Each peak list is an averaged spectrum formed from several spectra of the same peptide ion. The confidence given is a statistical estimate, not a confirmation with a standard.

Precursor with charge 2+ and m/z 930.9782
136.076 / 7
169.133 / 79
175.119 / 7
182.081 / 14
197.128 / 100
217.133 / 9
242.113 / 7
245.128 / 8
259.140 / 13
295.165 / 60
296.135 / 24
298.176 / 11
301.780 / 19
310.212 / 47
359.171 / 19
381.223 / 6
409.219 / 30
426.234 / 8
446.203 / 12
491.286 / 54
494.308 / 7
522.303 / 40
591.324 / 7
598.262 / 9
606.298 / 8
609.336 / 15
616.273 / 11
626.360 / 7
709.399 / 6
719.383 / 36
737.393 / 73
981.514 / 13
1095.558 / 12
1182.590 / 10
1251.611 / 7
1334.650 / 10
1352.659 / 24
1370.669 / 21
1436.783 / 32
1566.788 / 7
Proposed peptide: TGHLLSQPFNSSTPVLY
Match confidence: high, 99%
Modified residues: none; Calculated mass: 1859.9418 Da; Explained intensity: 86%; Bonds covered: 11 of 16; Protein match: sn-glycerol-3-phosphate-binding periplasmic protein UgpB (ugpB, P0AG80); Protein positions: 133-149; Protein's organism: Escherichia coli
Identified fragments: 136.076 = Imm-Y, 169.133 = PV-CO internal, 182.081 = y1, 197.128 = PV internal, 217.133 = PF-CO internal, 245.128 = PF internal, 295.165 = y2, 296.135 = b3, 298.176 = TPV internal, 310.212 = PVL internal, 359.171 = PFN internal, 381.223 = a4, 409.219 = b4, 426.234 = LSQP internal, 446.203 = PFNS internal, 491.286 = y4, 494.308 = a5, 522.303 = b5, 591.324 = b6-H2O, 609.336 = b6, 709.399 = a7, 719.383 = b7-H2O, 737.393 = b7, 981.514 = b9, 1095.558 = b10, 1182.590 = b11, 1251.611 = b12-H2O, 1352.659 = b13-H2O, 1370.669 = b13, 1566.788 = b15

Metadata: Sample source (organism): Escherichia coli. Fragmentation by HCD.